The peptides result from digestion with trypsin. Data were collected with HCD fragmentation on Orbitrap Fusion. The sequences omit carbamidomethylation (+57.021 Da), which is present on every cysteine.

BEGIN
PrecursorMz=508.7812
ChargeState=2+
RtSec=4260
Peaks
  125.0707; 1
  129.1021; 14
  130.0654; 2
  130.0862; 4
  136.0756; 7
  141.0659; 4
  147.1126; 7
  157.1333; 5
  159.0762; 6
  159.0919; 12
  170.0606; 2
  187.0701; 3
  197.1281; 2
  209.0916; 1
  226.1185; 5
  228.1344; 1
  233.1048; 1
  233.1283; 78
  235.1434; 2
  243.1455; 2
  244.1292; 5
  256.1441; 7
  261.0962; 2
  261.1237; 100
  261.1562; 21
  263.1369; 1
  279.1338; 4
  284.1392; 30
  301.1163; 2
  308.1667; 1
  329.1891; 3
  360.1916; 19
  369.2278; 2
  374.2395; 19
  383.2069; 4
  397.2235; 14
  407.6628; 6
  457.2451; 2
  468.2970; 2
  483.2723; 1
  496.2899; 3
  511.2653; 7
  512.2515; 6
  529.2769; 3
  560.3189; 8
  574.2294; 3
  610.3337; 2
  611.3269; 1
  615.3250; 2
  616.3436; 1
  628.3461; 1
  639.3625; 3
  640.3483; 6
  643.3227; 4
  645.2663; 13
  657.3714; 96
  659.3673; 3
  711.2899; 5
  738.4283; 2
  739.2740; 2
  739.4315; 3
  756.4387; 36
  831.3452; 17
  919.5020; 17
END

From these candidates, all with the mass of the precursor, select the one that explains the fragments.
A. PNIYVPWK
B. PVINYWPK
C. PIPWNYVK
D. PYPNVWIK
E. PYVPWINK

(E)
The b and y ions that match come to 2 for A, 3 for B, 2 for C, 4 for D and 12 for E.

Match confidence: 0.99
Annotated peaks:
b2: 261.1237
y5: 657.3714
a2: 233.1283
y6: 756.4387
internal PW: 284.1392
y2: 261.1562
y3: 374.2395
b3: 360.1916
y7: 919.5020
y1-H2O: 129.1021
internal PWI: 397.2235
Imm-W: 159.0919
y4: 560.3189
y1: 147.1126
internal PW-CO: 256.1441
Imm-Y: 136.0756
internal PWIN: 511.2653
y5-NH3: 640.3483
y2-NH3: 244.1292
b5: 643.3227
y1-NH3: 130.0862
internal VPW: 383.2069
y5²⁺: 329.1891
internal VPWI: 496.2899
a5: 615.3250
b4: 457.2451
y2-H2O: 243.1455
internal VP: 197.1281
internal YV-CO: 235.1434
internal IN: 228.1344
internal YV: 263.1369